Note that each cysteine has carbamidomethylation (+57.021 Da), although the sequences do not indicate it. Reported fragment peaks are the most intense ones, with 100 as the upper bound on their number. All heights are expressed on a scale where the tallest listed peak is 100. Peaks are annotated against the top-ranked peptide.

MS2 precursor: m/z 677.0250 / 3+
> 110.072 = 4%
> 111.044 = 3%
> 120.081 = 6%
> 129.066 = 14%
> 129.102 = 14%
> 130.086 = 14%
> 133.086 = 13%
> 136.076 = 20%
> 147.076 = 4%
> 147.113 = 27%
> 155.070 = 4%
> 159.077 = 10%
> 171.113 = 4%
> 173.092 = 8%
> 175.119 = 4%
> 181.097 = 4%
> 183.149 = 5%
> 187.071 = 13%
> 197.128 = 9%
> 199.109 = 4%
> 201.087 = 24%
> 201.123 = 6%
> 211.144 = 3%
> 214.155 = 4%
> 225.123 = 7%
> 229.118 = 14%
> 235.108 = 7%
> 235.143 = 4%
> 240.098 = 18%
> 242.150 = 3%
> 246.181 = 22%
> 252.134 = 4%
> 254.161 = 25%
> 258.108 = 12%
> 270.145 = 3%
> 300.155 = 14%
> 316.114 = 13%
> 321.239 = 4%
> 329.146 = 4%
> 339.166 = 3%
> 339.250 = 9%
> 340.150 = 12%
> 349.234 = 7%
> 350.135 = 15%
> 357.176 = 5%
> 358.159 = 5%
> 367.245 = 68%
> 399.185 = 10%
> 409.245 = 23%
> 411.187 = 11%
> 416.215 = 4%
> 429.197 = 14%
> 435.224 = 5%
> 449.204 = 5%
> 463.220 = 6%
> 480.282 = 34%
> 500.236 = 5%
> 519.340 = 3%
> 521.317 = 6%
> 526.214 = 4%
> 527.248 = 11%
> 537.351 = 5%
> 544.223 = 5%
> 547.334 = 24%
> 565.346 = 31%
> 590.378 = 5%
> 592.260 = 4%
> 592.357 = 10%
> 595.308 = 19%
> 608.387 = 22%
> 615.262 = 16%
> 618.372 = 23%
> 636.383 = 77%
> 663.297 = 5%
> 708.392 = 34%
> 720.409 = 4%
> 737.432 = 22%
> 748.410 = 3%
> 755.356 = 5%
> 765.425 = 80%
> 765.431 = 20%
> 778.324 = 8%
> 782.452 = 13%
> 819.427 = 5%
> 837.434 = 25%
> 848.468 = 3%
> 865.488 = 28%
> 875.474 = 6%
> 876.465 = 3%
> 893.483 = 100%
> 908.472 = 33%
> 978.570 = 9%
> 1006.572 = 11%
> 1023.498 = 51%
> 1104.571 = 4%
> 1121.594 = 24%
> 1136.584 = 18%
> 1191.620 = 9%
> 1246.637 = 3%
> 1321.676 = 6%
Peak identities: 147.11 is y1+, 246.18 is y2+, 409.25 is y3+, 480.28 is y4+, 595.31 is y5+, 708.39 is y6+, 837.43 is y7+, 908.47 is y8+, 1023.50 is y9+, 1136.58 is y10+, 254.16 is b2+, 367.25 is b3+, 565.35 is b5+, 636.38 is b6+, 765.43 is b7+, 893.48 is b8+, 1006.57 is b9+, 1121.59 is b10+, 1321.68 is b12+, 129.10 is y1-H2O+, 130.09 is y1-NH3+, 819.43 is y7-H2O+, 1246.64 is y11-H2O+, 349.23 is b3-H2O+, 175.12 is b3-H2O++, 547.33 is b5-H2O+, 618.37 is b6-H2O+, 875.47 is b8-H2O+, 876.47 is b8-NH3+, 1104.57 is b10-NH3+, 339.25 is a3+, 537.35 is a5+, 608.39 is a6+, 737.43 is a7+, 865.49 is a8+, 978.57 is a9+, 159.08 is internal-DA-CO, 171.11 is internal-PT-CO, 173.09 is internal-TA, 181.10 is internal-PT-H2O, 183.15 is internal-PI-CO, 187.07 is internal-DA, 199.11 is internal-PT, 201.09 is internal-AE, 201.12 is internal-LD-CO, 211.14 is internal-PI, 214.16 is internal-QL-CO, 229.12 is internal-LD, 235.11 is internal-AY, 240.10 is internal-EQ-H2O, 242.15 is internal-QL, 252.13 is internal-PTA-H2O, 258.11 is internal-EQ, 270.15 is internal-PTA, 300.16 is internal-LDA, 316.11 is internal-DAE, 329.15 is internal-AEQ, 340.15 is internal-ELD-H2O, 350.14 is internal-DAY, 357.18 is internal-QLD, 358.16 is internal-ELD, 399.19 is internal-PTAE, 429.20 is internal-LDAE, 449.20 is internal-DAYV, 463.22 is internal-LDAY, 527.25 is internal-PTAEQ, 136.08 is Imm-Y
Putative peptide: RPIPTAEQLDAELDAYVK (confidence 0.99)
PTMs: none; Formula: C90H145N23O30; Mass error: +0.2 ppm; Intensity explained: 84%; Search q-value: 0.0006

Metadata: The study's record names Spodoptera frugiperda and Trichoplusia ni. Experimental condition: strain: Sf21; material: cells; extract: tryptic peptides, high pH reversed-phase prefractionated; method: MaxQuant Andromeda peak list, HCD FTMS. The enzyme used for digestion was trypsin. These are deconvoluted peaks, so an ion of higher charge, the precursor included, can appear at its 1+ m/z.